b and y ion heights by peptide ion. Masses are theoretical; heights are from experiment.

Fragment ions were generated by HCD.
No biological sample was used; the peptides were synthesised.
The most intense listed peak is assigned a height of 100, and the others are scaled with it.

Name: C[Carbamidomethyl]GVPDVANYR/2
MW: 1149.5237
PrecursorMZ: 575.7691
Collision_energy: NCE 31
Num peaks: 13
175.119 5 y1
218.059 36 b2
317.128 42 b3
338.182 1 y2
417.709 16 y7(2+)
452.225 2 y3
467.243 2 y8(2+)
523.262 6 y4
622.331 20 y5
737.358 7 y6
834.410 100 y7
933.479 2 y8
990.500 1 y9

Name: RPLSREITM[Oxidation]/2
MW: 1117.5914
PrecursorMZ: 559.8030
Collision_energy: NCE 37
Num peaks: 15
166.053 71 y1
254.161 16 b2
267.101 68 y2
305.693 34 b5(2+)
367.245 20 b3
370.214 80 b6(2+)
426.756 38 b7(2+)
454.277 27 b4
477.280 100 b8(2+)
481.752 8 y8(2+)
610.378 9 b5
752.361 15 y6
865.445 17 y7
953.553 12 b8
962.498 87 y8

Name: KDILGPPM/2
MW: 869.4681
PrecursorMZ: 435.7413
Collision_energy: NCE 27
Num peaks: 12
150.058 4 y1
244.129 13 b2
247.111 77 y2
264.163 2 b5(2+)
312.689 8 b6(2+)
344.164 34 y3
357.213 16 b3
401.185 22 y4
470.297 27 b4
514.269 2 y5
527.319 100 b5
624.372 49 b6

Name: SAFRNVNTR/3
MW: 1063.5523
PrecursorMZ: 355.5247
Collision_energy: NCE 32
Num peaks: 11
159.076 17 b2
175.119 31 y1
276.167 15 y2
380.215 13 y6(2+)
390.210 35 y3
453.749 100 y7(2+)
462.246 9 b4
489.267 60 y8(2+)
489.278 60 y4
576.289 14 b5
603.321 35 y5

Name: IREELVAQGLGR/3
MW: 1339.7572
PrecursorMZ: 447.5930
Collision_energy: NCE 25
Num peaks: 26
173.116 1 y3(2+)
175.119 4 y1
201.627 1 y4(2+)
232.140 14 y2
264.642 2 b4(2+)
265.656 7 y5(2+)
270.192 1 b2
301.174 10 y6(2+)
321.184 6 b5(2+)
345.224 9 y3
350.709 2 y7(2+)
370.719 9 b6(2+)
399.235 1 b3
402.246 95 y4
406.237 6 b7(2+)
470.267 1 b8(2+)
498.777 1 b9(2+)
528.278 22 b4
530.305 59 y5
601.342 75 y6
641.362 100 b5
700.410 6 y7
740.430 74 b6
811.467 27 b7
939.526 1 b8
996.547 2 b9

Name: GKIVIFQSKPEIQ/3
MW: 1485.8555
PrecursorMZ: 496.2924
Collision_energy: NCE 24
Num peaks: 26
147.076 100 y1
186.124 16 b2
256.184 1 b5(2+)
260.160 8 y2
299.208 10 b3
329.718 6 b6(2+)
351.195 1 y6(2+)
393.747 3 b7(2+)
398.276 36 b4
415.224 4 y7(2+)
437.263 2 b8(2+)
486.256 14 y4
488.759 4 y8(2+)
511.360 66 b5
594.835 1 y10(2+)
614.351 39 y5
614.358 39 b11(2+)
658.429 25 b6
670.900 46 b12(2+)
701.383 39 y6
786.487 10 b7
829.441 11 y7
873.519 4 b8
976.510 2 y8
1001.614 3 b9
1227.710 1 b11